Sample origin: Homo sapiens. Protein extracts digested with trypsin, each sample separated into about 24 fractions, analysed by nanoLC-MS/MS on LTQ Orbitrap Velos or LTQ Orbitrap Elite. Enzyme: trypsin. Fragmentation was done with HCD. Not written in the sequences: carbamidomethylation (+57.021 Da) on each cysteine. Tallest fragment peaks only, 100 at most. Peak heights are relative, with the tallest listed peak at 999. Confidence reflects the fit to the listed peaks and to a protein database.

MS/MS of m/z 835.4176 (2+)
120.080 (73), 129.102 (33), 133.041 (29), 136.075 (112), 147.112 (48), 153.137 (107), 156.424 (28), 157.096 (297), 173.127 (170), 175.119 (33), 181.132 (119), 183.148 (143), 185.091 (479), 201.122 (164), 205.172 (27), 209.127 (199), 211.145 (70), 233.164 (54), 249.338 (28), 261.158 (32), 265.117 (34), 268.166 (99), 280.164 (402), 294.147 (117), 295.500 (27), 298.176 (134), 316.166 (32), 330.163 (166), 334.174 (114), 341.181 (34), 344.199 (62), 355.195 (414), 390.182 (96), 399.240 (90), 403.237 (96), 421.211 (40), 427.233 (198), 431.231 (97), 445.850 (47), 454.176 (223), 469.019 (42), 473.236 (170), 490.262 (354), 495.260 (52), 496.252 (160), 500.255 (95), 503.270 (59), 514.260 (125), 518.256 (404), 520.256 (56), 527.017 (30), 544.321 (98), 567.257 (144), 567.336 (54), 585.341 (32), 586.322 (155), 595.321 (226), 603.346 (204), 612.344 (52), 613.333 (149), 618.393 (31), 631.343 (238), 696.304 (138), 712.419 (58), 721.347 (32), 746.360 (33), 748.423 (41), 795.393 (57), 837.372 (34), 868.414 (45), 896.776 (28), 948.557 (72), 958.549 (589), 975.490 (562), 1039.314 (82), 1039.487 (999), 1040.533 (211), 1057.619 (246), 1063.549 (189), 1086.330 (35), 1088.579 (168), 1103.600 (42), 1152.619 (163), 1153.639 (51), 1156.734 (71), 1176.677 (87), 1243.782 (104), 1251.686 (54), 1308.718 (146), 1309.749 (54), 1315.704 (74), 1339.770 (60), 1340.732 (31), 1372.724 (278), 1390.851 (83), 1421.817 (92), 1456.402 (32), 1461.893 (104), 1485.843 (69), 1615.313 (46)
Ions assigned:
mz,ion
147.112,y1+ +K
294.147,y2+ +M[Oxidation]
454.176,y3+ +C
567.257,y4+ +I
696.304,y5+ +E
1039.487,y8+ +PFV
520.256,y8++
185.091,b2+ +SP
298.176,b3+ +I
355.195,b4+ +G
518.256,b5+ +Y
631.343,b6+ +L
129.102,y1-H2O+
975.490,y8-CH4SO+
1088.579,y9-CH4SO+
280.164,b3-H2O+
500.255,b5-H2O+
613.333,b6-H2O+
157.096,a2+
490.262,a5+
603.346,a6+
268.166,internal PIG
334.174,internal IGY
473.236,internal PFVE
586.322,internal PFVEI
120.080,immonium F
133.041,immonium C(cam)
136.075,immonium Y
Rank 1: SPIGYLPFVEICM[Oxidation]K 99%
Formula: C77H120N16O21S2
Calculated mass: 1668.8255 Da
Error: -2.9 ppm
Explained intensity: 49%
Backbone bonds with an ion: 10 of 13
Source protein: Vacuolar protein sorting-associated protein 16 homolog (VPS16, Q9H269)
Position in protein: 752-765
Neutral mass: 1668.821 Da
Residues whose order the peaks leave open: S1-P2, P7-V9